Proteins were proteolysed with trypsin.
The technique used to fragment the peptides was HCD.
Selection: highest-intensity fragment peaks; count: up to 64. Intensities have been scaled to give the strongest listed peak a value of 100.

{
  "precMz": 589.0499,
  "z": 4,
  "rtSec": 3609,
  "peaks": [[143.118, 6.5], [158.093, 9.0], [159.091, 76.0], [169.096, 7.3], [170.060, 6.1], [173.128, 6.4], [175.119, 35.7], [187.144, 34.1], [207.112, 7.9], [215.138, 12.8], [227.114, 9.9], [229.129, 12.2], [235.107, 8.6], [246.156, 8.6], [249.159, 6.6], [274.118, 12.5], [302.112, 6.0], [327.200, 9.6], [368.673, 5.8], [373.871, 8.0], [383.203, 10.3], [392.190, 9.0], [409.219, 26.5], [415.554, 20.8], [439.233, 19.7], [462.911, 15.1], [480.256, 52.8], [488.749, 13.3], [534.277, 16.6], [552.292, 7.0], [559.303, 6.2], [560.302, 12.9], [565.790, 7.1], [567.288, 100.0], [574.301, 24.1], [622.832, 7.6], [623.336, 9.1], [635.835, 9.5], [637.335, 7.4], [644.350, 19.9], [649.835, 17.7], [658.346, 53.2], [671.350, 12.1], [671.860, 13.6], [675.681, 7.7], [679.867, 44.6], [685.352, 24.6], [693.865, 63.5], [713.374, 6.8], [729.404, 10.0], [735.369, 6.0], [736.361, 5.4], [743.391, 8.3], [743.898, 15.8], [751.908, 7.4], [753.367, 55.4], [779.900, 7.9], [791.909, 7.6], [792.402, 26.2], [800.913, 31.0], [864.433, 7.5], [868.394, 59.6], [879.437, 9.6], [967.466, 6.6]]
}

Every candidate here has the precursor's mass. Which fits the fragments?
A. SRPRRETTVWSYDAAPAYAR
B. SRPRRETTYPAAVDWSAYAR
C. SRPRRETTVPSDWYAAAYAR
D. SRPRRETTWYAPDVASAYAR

B: SRPRRETTYPAAVDWSAYAR. Matched ions (b and y): 5 for A, 20 for B, 5 for C and 6 for D.

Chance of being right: 99%
Ions assigned:
158.093 y1-NH3
159.091 imm W
169.096 internal PA
175.119 y1
207.112 internal AY-CO
227.114 b2-NH3
229.129 y2-NH3
235.107 internal AY
246.156 y2
274.118 internal WS
302.112 internal DW
327.200 b5 2+
368.673 y6-NH3 2+
383.203 b9 3+
392.190 y3-NH3
409.219 y3
415.554 b10 3+
439.233 b11 3+
462.911 b12 3+
480.256 y4
534.277 b14 3+
565.790 b9-NH3 2+
567.288 y5
574.301 b9 2+
622.832 b10 2+
623.336 b10 2+ isotope
649.835 b11-NH3 2+
658.346 b11 2+
685.352 b12-NH3 2+
693.865 b12 2+
743.391 b13 2+
753.367 y6
791.909 b14-H2O 2+
792.402 b14-NH3 2+
800.913 b14 2+
868.394 y7
967.466 y8